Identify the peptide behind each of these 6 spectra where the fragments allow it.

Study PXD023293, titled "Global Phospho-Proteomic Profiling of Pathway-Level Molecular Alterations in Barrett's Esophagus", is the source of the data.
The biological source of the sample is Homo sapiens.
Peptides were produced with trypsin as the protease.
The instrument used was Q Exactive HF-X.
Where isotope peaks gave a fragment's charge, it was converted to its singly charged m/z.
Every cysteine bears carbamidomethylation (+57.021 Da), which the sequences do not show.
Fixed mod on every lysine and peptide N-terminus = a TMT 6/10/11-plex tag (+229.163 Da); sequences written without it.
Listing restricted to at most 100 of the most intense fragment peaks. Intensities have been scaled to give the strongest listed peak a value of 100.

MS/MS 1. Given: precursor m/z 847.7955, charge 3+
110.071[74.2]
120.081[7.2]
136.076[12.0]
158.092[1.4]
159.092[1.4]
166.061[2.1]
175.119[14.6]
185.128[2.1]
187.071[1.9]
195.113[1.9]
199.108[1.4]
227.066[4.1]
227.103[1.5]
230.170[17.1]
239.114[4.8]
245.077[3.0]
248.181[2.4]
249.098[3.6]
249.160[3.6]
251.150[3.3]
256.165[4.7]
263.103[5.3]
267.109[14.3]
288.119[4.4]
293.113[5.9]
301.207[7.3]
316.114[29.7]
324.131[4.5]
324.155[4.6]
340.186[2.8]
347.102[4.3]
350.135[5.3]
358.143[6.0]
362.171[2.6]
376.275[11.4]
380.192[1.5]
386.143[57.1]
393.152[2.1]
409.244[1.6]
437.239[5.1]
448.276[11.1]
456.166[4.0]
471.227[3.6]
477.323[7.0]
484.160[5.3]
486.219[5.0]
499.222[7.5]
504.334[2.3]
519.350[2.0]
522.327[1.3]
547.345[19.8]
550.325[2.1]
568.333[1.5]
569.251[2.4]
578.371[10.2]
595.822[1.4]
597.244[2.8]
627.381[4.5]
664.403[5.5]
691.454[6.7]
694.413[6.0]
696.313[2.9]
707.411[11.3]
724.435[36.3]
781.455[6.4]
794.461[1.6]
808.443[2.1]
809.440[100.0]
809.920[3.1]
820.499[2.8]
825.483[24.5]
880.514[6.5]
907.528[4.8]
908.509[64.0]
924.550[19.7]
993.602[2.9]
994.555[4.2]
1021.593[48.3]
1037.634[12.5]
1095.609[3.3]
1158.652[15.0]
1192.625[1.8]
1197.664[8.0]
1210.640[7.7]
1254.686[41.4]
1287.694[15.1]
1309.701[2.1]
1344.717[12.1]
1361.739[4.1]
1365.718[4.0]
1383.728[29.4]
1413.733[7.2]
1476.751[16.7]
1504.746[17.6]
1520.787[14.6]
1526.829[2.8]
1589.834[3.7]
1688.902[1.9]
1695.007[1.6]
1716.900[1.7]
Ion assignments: 175.119 [y1]; 627.381 [y5]; 724.435 [y6]; 825.483 [y7]; 924.550 [y8]; 1037.634 [y9]; 1197.664 [y10]; 1254.686 [y11]; 1383.728 [y12]; 1520.787 [y13]; 301.207 [b1]; 448.276 [b2]; 547.345 [b3]; 694.413 [b4]; 809.440 [b5]; 908.509 [b6]; 1021.593 [b7]; 1158.652 [b8]; 1287.694 [b9]; 1344.717 [b10]; 1504.746 [b11]; 1716.900 [b13]; 158.092 [y1-NH3]; 707.411 [y6-NH3]; 907.528 [y8-NH3]; 1365.718 [y12-H2O]; 519.350 [a3]; 880.514 [a6]; 993.602 [a7]; 1476.751 [a11]; 1688.902 [a13]; 187.071 [int(EG)]; 195.113 [int(PP)]; 199.108 [int(TP)]; 227.103 [int(PE)]; 239.114 [int(HE-CO)]; 249.098 [int(HE-H2O)]; 251.150 [int(IH)]; 263.103 [int(FD)]; 267.109 [int(HE)]; 324.131 [int(HEG)]; 324.155 [int(PPE)]; 340.186 [int(PEL)]; 347.102 [int(EGC)]; 362.171 [int(VFD)]; 380.192 [int(IHE)]; 437.239 [int(PPEL)]; 484.160 [int(HEGC)]; 550.325 [int(PPELL)]; 110.071 [imm H]; 120.081 [imm F]; 230.170 [whole tag]
Proposed sequence: AFVFDVIHEGCLVTPPELLR
How sure: very strong, 99%
PTMs: only the fixed ones
Taxon: Homo sapiens
Neutral mass: 2540.365 Da
Residues the ladder does not order: P16-L19

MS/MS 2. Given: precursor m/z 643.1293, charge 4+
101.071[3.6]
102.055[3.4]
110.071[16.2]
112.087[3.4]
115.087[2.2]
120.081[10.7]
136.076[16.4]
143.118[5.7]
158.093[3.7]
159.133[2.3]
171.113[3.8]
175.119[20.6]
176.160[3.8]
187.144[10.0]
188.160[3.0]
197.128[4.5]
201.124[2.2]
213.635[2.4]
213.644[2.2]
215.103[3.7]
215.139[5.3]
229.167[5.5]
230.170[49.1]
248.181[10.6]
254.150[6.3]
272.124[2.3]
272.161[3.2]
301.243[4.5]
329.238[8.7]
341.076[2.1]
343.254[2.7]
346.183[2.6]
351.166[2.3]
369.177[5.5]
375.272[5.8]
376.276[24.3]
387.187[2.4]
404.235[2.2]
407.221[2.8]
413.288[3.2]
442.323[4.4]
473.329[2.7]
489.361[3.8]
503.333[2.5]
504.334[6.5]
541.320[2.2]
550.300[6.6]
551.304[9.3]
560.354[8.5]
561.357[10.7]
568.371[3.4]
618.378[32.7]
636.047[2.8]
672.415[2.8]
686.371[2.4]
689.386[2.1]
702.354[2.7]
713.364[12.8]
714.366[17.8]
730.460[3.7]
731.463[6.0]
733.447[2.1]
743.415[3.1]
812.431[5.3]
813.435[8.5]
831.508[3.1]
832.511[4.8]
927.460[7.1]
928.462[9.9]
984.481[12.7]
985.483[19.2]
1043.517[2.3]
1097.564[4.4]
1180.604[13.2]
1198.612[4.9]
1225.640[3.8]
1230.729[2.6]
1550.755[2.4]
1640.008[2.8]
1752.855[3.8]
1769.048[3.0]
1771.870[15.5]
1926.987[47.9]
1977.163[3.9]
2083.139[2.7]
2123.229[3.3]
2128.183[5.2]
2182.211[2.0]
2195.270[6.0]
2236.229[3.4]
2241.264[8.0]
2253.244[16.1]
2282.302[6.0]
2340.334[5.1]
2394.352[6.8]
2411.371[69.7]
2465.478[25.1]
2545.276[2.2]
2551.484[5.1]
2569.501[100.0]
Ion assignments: 175.119 [y1]; 1640.008 [y10]; 1769.048 [y11]; 2128.183 [y14]; 2241.264 [y15]; 329.238 [b1]; 442.323 [b2]; 672.415 [b4]; 636.047 [b10^3+]; 1977.163 [b11]; 2195.270 [b13]; 2282.302 [b14]; 158.093 [y1-NH3]; 301.243 [a1]; 2569.501 [prec]; 102.055 [imm E]; 112.087 [imm R-NH3]; 120.081 [imm F]; 230.170 [whole tag]
Proposed sequence: VITEEEKNFKAFASLR
How sure: strong, 90%
PTMs: only the fixed ones
Taxon: Homo sapiens
Neutral mass: 2568.488 Da
Residues the ladder does not order: T3-E4, K7-K10, F12-A13

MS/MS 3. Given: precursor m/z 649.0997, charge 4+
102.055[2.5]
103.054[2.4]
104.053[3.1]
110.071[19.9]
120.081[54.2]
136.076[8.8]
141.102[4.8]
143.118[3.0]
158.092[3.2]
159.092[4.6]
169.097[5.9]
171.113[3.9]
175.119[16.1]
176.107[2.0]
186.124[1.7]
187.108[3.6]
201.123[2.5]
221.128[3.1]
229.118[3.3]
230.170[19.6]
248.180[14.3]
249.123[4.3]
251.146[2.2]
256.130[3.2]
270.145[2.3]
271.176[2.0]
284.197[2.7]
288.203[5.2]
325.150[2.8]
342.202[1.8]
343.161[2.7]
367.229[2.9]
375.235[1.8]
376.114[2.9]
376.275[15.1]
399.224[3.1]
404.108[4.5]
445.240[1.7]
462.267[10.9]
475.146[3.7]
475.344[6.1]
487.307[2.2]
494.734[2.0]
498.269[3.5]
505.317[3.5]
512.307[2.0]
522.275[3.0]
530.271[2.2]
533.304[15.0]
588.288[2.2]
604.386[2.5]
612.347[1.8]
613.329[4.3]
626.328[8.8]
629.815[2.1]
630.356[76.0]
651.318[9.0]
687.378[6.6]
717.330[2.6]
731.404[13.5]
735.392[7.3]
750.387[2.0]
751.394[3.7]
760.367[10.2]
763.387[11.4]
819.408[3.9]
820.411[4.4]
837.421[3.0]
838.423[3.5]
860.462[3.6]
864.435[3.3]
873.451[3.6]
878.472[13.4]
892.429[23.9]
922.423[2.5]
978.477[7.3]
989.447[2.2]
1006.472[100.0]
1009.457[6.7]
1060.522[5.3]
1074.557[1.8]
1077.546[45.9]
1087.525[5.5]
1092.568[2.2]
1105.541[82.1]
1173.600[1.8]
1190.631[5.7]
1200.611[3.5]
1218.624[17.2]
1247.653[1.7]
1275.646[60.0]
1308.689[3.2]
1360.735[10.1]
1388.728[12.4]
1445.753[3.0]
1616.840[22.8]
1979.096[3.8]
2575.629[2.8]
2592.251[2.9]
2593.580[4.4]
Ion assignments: 175.119 [y1]; 288.203 [y2]; 375.235 [y3]; 462.267 [y4]; 533.304 [y5]; 630.356 [y6]; 731.404 [y7]; 878.472 [y8]; 1092.568 [y10]; 367.229 [b1]; 498.269 [b2]; 626.328 [b3]; 763.387 [b4]; 892.429 [b5]; 1006.472 [b6]; 1105.541 [b7]; 1218.624 [b8]; 1275.646 [b9]; 1388.728 [b10]; 1616.840 [b12]; 158.092 [y1-NH3]; 271.176 [y2-NH3]; 445.240 [y4-NH3]; 612.347 [y6-H2O]; 613.329 [y6-NH3]; 860.462 [y8-H2O]; 1074.557 [y10-H2O]; 989.447 [b6-NH3]; 494.734 [b6-H2O^2+]; 1087.525 [b7-H2O]; 1200.611 [b8-H2O]; 629.815 [b9-NH3^2+]; 735.392 [a4]; 864.435 [a5]; 978.477 [a6]; 1077.546 [a7]; 1190.631 [a8]; 1247.653 [a9]; 1360.735 [a10]; 141.102 [int(PA-CO)]; 143.118 [int(IG-CO)]; 169.097 [int(PA)]; 171.113 [int(IG)]; 201.123 [int(SL)]; 221.128 [int(FT-CO)]; 229.118 [int(LD)]; 249.123 [int(FT)]; 256.130 [int(PAS)]; 270.145 [int(TPA)]; 284.197 [int(IGL)]; 325.150 [int(ENV-H2O)]; 342.202 [int(LLD)]; 343.161 [int(ENV)]; 399.224 [int(GLLD)]; 102.055 [imm E]; 104.053 [imm M]; 110.071 [imm H]; 120.081 [imm F]; 230.170 [whole tag]
Proposed sequence: HMQHENVIGLLDVFTPASSLR
How sure: very strong, 99%
PTMs: only the fixed ones
Taxon: Homo sapiens
Neutral mass: 2592.370 Da
Residues the ladder does not order: none

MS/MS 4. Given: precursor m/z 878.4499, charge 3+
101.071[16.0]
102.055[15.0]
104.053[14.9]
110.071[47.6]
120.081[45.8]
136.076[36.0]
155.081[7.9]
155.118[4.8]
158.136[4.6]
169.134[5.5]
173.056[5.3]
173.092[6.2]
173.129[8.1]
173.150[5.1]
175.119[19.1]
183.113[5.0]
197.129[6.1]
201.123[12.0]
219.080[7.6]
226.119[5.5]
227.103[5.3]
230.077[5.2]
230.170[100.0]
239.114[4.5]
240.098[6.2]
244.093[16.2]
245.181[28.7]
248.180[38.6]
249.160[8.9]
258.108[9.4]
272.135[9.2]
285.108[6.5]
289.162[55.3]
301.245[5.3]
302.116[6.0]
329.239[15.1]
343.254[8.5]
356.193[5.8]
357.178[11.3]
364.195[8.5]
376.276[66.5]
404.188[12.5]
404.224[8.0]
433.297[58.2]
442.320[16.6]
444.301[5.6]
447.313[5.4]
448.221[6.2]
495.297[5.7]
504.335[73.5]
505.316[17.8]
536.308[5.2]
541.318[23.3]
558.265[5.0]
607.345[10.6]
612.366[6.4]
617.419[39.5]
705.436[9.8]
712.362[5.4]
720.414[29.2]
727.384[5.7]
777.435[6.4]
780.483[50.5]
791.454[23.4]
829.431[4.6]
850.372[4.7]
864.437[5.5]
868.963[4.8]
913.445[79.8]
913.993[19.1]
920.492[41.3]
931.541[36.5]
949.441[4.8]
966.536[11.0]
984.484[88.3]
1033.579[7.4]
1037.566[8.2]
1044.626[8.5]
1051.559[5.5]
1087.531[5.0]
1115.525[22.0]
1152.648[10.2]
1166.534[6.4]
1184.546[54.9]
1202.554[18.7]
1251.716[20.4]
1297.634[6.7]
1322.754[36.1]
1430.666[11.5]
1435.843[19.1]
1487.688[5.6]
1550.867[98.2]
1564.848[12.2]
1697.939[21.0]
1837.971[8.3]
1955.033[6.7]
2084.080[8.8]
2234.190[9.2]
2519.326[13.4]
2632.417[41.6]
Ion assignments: 376.276 [y1]; 433.297 [y2]; 504.335 [y3]; 617.419 [y4]; 780.483 [y5]; 343.254 [b1]; 230.077 [int(DGG)]; 240.098 [int(GEA-H2O)]; 258.108 [int(GEA)]; 102.055 [imm E]; 104.053 [imm M]; 120.081 [imm F]; 136.076 [imm Y]; 230.170 [whole tag]
Proposed sequence: IM[+15.9949]NGEADAMSLDGGFVYIAGK
How sure: weak, 50%
Other candidates: IMNGEADAM[+15.9949]SLDGGFVYIAGK - weak, 40%
The peaks do not settle the modification site.
Taxon: Homo sapiens
Neutral mass: 2632.328 Da

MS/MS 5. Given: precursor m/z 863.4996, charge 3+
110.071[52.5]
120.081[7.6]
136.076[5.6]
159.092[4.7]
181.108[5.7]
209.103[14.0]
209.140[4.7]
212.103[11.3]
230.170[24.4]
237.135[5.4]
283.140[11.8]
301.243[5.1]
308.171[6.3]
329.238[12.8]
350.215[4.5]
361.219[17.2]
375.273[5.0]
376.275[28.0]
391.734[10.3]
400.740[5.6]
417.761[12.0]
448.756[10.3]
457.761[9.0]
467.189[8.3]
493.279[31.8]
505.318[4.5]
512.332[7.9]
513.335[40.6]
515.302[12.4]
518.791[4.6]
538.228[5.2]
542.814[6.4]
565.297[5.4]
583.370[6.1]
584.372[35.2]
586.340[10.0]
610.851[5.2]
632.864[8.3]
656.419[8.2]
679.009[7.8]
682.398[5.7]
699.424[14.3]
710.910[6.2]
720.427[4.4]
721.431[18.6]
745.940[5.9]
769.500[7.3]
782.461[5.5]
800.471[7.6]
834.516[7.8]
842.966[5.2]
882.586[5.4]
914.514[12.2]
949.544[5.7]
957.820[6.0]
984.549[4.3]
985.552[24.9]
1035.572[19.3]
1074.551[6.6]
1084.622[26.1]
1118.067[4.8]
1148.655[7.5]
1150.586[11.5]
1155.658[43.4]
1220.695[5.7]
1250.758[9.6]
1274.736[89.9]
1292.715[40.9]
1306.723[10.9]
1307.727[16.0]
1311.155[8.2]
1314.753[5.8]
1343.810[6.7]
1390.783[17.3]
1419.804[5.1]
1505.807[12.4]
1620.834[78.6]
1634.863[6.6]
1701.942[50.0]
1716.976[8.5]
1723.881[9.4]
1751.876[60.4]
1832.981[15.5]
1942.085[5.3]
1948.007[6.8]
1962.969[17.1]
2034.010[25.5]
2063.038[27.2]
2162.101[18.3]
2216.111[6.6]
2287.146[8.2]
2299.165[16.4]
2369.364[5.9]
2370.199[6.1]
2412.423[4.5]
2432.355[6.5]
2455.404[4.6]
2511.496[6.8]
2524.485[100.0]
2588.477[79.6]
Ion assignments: 376.275 [y1]; 505.318 [y2]; 1274.736 [y7]; 656.419 [b4]; 769.500 [b5]; 882.586 [b6]; 1314.753 [b10]; 1250.758 [b10-CH4SO]; 2588.477 [prec]; 230.170 [whole tag]
Proposed sequence: ELAILLGM[+15.9949]LDPAEKDEK
How sure: strong, 90%
PTMs: oxidation on M8
Taxon: Homo sapiens
Neutral mass: 2587.477 Da
Residues the ladder does not order: E1-I4, G7-D10, P11-D15

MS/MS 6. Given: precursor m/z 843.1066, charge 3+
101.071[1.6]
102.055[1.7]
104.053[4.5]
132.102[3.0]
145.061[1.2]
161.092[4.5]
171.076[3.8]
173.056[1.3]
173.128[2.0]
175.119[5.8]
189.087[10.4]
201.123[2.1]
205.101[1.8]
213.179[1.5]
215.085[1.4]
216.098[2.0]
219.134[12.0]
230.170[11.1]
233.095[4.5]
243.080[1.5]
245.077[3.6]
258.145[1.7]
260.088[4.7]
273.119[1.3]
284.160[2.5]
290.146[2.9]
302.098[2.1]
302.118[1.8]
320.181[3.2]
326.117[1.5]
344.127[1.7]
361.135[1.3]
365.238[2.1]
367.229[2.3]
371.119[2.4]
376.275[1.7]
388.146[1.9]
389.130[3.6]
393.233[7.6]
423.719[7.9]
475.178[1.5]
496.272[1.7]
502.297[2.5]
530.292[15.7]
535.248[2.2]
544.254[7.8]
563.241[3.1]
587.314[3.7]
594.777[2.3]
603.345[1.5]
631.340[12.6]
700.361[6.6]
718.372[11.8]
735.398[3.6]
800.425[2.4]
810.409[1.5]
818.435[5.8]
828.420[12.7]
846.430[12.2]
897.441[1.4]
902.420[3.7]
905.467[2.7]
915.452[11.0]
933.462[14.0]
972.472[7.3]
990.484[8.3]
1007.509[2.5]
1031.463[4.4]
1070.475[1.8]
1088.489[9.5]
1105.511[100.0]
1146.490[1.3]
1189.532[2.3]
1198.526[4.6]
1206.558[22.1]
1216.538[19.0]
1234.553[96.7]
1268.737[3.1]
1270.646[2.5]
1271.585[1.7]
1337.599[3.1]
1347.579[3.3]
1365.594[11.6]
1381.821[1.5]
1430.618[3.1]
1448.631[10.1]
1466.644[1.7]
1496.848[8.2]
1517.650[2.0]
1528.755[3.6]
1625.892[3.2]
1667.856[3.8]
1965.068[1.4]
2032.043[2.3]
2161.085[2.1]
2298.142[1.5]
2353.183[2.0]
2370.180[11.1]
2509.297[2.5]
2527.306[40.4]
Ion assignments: 175.119 [y1]; 290.146 [y2]; 563.241 [y5]; 902.420 [y8]; 1031.463 [y9]; 1146.490 [y10]; 2032.043 [y17]; 2161.085 [y18]; 367.229 [b1]; 496.272 [b2]; 1268.737 [b8]; 1381.821 [b9]; 1496.848 [b10]; 1625.892 [b11]; 1965.068 [b14]; 2353.183 [b18]; 273.119 [y2-NH3]; 1007.509 [y17-H2O^2+]; 2527.306 [prec]; 102.055 [imm E]; 230.170 [whole tag]
Proposed sequence: HESGASIKIDEPLEGSEDR
How sure: strong, 90%
PTMs: only the fixed ones
Taxon: Homo sapiens
Neutral mass: 2526.298 Da
Residues the ladder does not order: S3-K8, P12-E14, G15-E17